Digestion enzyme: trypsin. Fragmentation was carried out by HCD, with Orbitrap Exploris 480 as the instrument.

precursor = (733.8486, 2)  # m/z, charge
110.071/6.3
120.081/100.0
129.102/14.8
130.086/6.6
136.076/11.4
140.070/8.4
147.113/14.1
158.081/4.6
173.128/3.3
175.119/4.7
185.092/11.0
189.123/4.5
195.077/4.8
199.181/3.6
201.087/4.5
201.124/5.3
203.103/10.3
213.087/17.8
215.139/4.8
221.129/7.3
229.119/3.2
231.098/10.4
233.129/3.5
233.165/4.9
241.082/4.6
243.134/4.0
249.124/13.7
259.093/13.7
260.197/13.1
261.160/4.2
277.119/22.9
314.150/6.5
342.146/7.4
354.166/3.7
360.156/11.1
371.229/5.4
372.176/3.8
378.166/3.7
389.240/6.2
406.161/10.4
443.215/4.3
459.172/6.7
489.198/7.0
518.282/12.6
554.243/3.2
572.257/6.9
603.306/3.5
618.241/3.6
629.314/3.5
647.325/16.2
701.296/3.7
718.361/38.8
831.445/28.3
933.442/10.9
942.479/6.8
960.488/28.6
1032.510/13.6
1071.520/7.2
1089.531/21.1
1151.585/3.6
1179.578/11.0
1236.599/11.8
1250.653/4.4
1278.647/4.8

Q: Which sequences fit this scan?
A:
1. ETFEELAEEELK (prob. 99%)

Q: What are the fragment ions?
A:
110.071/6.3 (?)
120.081/100.0 (immonium F)
129.102/14.8 (y(1)-18)
130.086/6.6 (y(1)-17)
136.076/11.4 (?)
140.070/8.4 (?)
147.113/14.1 (y(1))
158.081/4.6 (?)
173.128/3.3 (?)
175.119/4.7 (?)
185.092/11.0 (?)
189.123/4.5 (?)
195.077/4.8 (?)
199.181/3.6 (?)
201.087/4.5 (int(AE))
201.124/5.3 (?)
203.103/10.3 (a(2))
213.087/17.8 (b(2)-18)
215.139/4.8 (int(EL-28))
221.129/7.3 (int(TF-28))
229.119/3.2 (?)
231.098/10.4 (b(2))
233.129/3.5 (?)
233.165/4.9 (?)
241.082/4.6 (int(EE-18))
243.134/4.0 (int(EL))
249.124/13.7 (int(TF))
259.093/13.7 (int(EE))
260.197/13.1 (y(2))
261.160/4.2 (?)
277.119/22.9 (int(FE))
314.150/6.5 (?)
342.146/7.4 (?)
354.166/3.7 (int(EEL-18))
360.156/11.1 (b(3)-18)
371.229/5.4 (y(3)-18)
372.176/3.8 (int(EEL))
378.166/3.7 (b(3))
389.240/6.2 (y(3))
406.161/10.4 (int(FEE))
443.215/4.3 (int(EELA))
459.172/6.7 (int(AEEE))
489.198/7.0 (b(4)-18)
518.282/12.6 (y(4))
554.243/3.2 (?)
572.257/6.9 (?)
603.306/3.5 (?)
618.241/3.6 (b(5)-18)
629.314/3.5 (y(5)-18)
647.325/16.2 (y(5))
701.296/3.7 (?)
718.361/38.8 (y(6))
831.445/28.3 (y(7))
933.442/10.9 (?)
942.479/6.8 (y(8)-18)
960.488/28.6 (y(8))
1032.510/13.6 (?)
1071.520/7.2 (y(9)-18)
1089.531/21.1 (y(9))
1151.585/3.6 (?)
1179.578/11.0 (?)
1236.599/11.8 (y(10))
1250.653/4.4 (?)
1278.647/4.8 (?)

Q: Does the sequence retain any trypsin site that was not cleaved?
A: Count: 0.

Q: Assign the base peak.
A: The ion immonium F accounts for m/z 120.081: the immonium ion of phenylalanine.